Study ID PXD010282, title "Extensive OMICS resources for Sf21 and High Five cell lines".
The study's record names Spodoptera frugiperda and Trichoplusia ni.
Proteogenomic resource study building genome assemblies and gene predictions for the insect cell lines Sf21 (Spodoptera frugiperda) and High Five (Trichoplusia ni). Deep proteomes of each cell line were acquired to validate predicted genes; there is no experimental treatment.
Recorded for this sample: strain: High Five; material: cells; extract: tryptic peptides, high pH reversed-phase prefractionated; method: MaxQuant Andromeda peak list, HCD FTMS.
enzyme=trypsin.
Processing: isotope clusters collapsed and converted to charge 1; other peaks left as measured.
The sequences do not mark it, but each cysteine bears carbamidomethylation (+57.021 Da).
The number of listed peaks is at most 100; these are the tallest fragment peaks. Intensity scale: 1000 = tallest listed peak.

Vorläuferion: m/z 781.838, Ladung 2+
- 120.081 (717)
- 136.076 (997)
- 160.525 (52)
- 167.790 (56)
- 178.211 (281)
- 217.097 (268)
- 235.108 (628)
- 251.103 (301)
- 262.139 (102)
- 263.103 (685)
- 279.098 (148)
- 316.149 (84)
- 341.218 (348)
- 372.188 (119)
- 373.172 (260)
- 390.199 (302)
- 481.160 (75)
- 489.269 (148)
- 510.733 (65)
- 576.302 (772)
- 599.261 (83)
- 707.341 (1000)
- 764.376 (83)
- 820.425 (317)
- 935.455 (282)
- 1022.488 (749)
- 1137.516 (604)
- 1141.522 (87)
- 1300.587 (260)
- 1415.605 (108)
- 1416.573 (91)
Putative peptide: FDYDSDIMSVQDK 0.99
Modifications: none; Formula: C67H99N15O26S; Monoisotopic mass: 1561.6606 Da; Explained intensity: 87%; Cleavages seen: 12 of 12; Residues whose order the peaks leave open: none
Annotation:
| m/z | ion |
|---|---|
| 262.139 | y2 |
| 390.199 | y3 |
| 489.269 | y4 |
| 576.302 | y5 |
| 707.341 | y6 |
| 820.425 | y7 |
| 935.455 | y8 |
| 1022.488 | y9 |
| 1137.516 | y10 |
| 1300.587 | y11 |
| 1415.605 | y12 |
| 263.103 | b2 |
| 1416.573 | b12 |
| 372.188 | y3-H2O |
| 373.172 | y3-NH3 |
| 235.108 | a2 |
| 251.103 | int(DY-CO) |
| 279.098 | int(DY) |
| 316.149 | int(SDI) |
| 481.160 | int(DYDS) |
| 120.081 | imm(F) |
| 136.076 | imm(Y) |